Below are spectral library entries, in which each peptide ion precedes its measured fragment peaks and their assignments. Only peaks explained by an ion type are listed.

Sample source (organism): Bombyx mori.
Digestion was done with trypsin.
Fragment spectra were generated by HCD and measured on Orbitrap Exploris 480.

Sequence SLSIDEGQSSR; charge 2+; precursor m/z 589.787
157.109	29	y1-18
158.093	154	y1-17
173.129	999	a2
175.119	586	y1
183.113	28	b2-18
201.124	379	b2
270.146	166	b3-18
288.157	115	b3
316.152	41	int(SID)
349.184	48	y3
477.242	30	y4
534.264	198	y5
663.309	261	y6
778.335	587	y7
891.422	176	y8
978.452	607	y9
Confidence: very high

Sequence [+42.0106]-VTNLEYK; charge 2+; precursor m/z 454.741
102.055	23	immonium E
114.092	999	a1
129.102	104	y1-18
130.087	49	y1-17
136.076	58	immonium Y
147.113	108	y1
200.140	36	int(NL-28)
215.139	114	a2
216.098	82	int(TN)
225.124	58	b2-18
228.135	82	int(NL)
243.135	74	b2
292.165	35	y2-18
310.177	238	y2
329.183	59	a3
339.168	51	b3-18
340.153	21	b3-17
357.177	110	b3
421.209	75	y3-18
439.221	66	y3
458.225	43	int(TNLE)
470.264	12	b4
552.302	61	y4
649.321	33	y5-17
666.348	119	y5
749.381	14	y6-18
750.372	20	y6-17
767.395	178	y6
Confidence: high

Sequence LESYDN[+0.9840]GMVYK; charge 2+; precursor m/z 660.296
147.113	352	y1
215.140	999	a2
217.081	42	int(ES)
243.135	560	b2
292.165	44	y2-18
304.097	70	int(N[+0.9840]GM)
310.177	317	y2
312.157	80	b3-18
330.168	98	b3
366.129	41	int(SYD)
403.166	67	int(N[+0.9840]GMV)
409.246	128	y3
419.124	55	int(DN[+0.9840]GM)
540.286	68	y4
597.309	276	y5
712.335	348	y6
827.363	383	y7
990.429	133	y8
1059.450	42	y9-18
1077.459	511	y9
1188.501	60	y10-18
1206.497	99	y10
Confidence: very high